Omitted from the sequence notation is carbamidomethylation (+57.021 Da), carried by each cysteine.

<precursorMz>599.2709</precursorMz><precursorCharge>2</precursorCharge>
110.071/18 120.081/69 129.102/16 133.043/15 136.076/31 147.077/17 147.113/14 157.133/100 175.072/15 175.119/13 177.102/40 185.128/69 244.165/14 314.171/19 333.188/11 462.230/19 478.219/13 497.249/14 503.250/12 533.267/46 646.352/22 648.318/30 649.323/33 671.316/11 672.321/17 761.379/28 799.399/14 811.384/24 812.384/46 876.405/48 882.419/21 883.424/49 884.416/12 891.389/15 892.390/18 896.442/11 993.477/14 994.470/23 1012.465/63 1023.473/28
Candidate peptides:
1. SSFDDLAEGTR: very high
Modified residues: none
Formula: C49H76N14O21
Calculated mass: 1196.5309 Da
Bond coverage: 8 of 10
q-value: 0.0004
Precursor neutral mass: 1196.527 Da
Order taken from the database: G9-T10
Ion assignments:
imm F	120.08
a(2)	147.08
b(2)	175.07
y(1)	175.12
y(3)	333.19
y(4)	462.23
y(5)	533.27
y(6)	646.35
y(7)	761.38
y(8)	876.41
y(9)	1023.47
Probable co-eluting peptide: ALEAYGLDSEK (2+, m/z 598.30): y(1) 147.11, b(2) 185.13, b(3) 314.17, y(6) 648.32, y(7) 811.38, y(8) 882.42

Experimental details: The origin of the sample is Scophthalmus maximus. The digest was prepared with trypsin. Run on Q Exactive HF, fragmented with HCD.